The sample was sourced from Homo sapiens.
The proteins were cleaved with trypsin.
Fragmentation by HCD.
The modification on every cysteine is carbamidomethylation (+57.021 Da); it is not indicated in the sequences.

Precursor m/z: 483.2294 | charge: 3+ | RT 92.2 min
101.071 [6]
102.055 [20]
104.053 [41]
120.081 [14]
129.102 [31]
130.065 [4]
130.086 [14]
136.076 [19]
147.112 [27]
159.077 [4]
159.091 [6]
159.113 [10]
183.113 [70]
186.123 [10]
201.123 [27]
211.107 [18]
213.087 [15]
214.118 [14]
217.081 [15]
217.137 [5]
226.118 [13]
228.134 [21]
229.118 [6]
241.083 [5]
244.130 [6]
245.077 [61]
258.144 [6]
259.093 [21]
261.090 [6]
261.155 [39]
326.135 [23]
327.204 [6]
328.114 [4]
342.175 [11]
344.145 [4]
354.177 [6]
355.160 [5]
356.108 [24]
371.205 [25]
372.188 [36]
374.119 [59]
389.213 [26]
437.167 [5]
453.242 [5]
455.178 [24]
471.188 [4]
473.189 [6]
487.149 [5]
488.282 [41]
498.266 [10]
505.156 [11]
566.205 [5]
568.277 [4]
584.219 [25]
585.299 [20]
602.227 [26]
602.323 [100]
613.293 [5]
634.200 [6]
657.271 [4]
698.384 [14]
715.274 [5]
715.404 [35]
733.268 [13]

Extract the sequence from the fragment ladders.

The precursor's neutral mass is 1446.666 Da, given m/z 483.2294 and charge 3+.

y ions, from the C-terminus, starting at water plus a proton (19.018):
y1 147.112: +128.094 = K
y2 261.155: +114.043 = N
y3 389.213: +128.058 = Q
y4 488.282: +99.069 = V
y5 602.323: +114.041 = N
y6 715.404: +113.081 = L/I
Gap from the last y ion to MH+: 732.27 = residues left unassigned

Take a proton (1.007) as the start and read the b series from the N-terminus:
b2 229.118: +228.111 = a gap, perhaps D + L/I, or E + V, or M + P
b3 344.145: +115.027 = D
b4 473.189: +129.044 = E
b5 602.227: +129.038 = tentatively E
b6 733.268: +131.041 = M

So far the sequence reads [228.111 Da]DE[129.038 Da]MLNVQNK, with masses in place of the unread parts. Leu and Ile weigh the same, so both are written L.

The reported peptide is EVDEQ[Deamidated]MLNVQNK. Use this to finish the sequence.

Gap 228.111 -> EV (228.111)
Gap 129.038 -> Q[Deamidated] (129.043)
Whole peptide: calculated 1446.666 Da, measured 1446.666.

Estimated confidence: 99%
Peak identities:
101.071: imm. Q
102.055: a1
104.053: imm. M
129.102: y1-H2O
130.086: y1-NH3
147.112: y1
186.123: int. NV-CO
201.123: a2
211.107: b2-H2O
214.118: int. NV
217.081: int. DE-CO
228.134: int. LN
229.118: b2
241.083: int. EQ[Deamidated]-H2O
244.130: y2-NH3
245.077: int. DE
259.093: int. EQ[Deamidated]
261.090: int. Q[Deamidated]M
261.155: y2
326.135: b3-H2O
327.204: int. LNV
342.175: int. NVQ
344.145: b3
356.108: int. DEQ[Deamidated]-H2O
371.205: y3-H2O
372.188: y3-NH3
374.119: int. DEQ[Deamidated]
389.213: y3
455.178: b4-H2O
473.189: b4
488.282: y4
505.156: int. DEQ[Deamidated]M
584.219: b5-H2O
585.299: y5-NH3
602.227: b5
602.323: y5
698.384: y6-NH3
715.404: y6
733.268: b6